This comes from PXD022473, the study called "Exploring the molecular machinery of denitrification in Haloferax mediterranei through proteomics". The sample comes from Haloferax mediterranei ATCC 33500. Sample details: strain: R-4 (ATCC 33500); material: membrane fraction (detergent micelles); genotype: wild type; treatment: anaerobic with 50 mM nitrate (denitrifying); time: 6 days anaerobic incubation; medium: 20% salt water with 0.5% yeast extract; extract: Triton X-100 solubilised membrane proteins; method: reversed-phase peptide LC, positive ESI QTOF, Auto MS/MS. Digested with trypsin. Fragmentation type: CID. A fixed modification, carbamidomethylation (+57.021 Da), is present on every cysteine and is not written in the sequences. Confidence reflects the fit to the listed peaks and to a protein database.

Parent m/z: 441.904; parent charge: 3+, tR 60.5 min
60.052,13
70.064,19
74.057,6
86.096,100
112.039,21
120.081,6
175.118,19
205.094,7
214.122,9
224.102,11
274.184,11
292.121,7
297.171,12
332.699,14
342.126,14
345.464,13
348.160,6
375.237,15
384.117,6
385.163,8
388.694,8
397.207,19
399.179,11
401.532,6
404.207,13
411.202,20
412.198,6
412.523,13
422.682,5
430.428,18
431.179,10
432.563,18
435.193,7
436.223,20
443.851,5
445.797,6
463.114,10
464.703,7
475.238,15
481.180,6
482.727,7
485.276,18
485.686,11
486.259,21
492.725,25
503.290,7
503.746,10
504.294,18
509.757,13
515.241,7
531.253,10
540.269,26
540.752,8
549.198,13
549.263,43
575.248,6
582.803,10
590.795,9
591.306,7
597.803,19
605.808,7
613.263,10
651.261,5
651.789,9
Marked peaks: 86.096 immonium L/I, 549.263 y10++, 540.269 y10-H2O++, 492.725 y9++, 486.259 y4-NH3+, 436.223 precursor-NH3+++, 175.118 y1+, 485.276 y4-H2O+, 375.237 y3+, 404.207 y11+++, 274.184 y2+, 540.752 y10-NH3++, 605.808 y11++, 503.290 y4+
Proposed peptide: ILLGSVAEQTVR plus a calcium ion in place of two protons (+37.947 Da), site not determined (high, 90%)
Protein's organism: Haloferax mediterranei